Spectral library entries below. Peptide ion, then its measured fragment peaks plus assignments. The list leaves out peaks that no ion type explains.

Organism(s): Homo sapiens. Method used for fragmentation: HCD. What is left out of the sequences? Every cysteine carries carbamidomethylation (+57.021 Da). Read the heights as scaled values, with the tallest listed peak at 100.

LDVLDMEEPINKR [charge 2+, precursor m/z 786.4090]
175.119 ... 12 y1
201.123 ... 10 a2
215.103 ... 11 int(DV)
229.118 ... 53 b2
328.185 ... 81 b3
417.257 ... 9 y3
443.213 ... 10 int(DVLD)
566.278 ... 19 y9²⁺
622.817 ... 39 y10²⁺
627.393 ... 92 y5
756.434 ... 54 y6
885.473 ... 60 y7
1016.514 ... 66 y8
1131.548 ... 100 y9
1244.624 ... 20 y10
ID confidence: firm